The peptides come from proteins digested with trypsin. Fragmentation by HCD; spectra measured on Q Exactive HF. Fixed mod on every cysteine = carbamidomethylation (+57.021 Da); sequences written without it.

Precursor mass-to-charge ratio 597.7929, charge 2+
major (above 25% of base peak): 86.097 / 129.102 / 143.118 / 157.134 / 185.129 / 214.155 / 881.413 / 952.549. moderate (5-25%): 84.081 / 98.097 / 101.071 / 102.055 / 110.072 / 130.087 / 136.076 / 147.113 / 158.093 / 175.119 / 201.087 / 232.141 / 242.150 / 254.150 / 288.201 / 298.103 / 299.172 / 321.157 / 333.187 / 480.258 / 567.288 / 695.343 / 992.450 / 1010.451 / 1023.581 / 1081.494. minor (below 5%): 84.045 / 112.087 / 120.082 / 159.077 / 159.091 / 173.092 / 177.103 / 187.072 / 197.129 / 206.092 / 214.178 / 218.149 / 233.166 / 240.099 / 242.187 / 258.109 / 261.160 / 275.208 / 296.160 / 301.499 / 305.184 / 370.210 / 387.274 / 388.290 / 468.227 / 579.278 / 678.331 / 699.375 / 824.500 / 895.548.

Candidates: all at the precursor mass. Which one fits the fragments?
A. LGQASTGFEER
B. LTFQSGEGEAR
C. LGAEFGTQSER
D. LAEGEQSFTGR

Which one? D, LAEGEQSFTGR. The counts of b and y ions that match are 4 for A, 2 for B, 3 for C and 10 for D.

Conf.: almost certain, 99%
Peak labels: 175.12 y1+; 232.14 y2+; 333.19 y3+; 480.26 y4+; 567.29 y5+; 695.34 y6+; 881.41 y8+; 1010.45 y9+; 1081.49 y10+; 185.13 b2+; 158.09 y1-NH3+; 678.33 y6-NH3+; 992.45 y9-H2O+; 296.16 b3-H2O+; 157.13 a2+; 240.10 internal AEG-H2O; 258.11 internal AEG; 84.05 imm. E-H2O; 86.10 imm. L/I; 101.07 imm. Q; 102.06 imm. E; 112.09 imm. R-NH3; 120.08 imm. F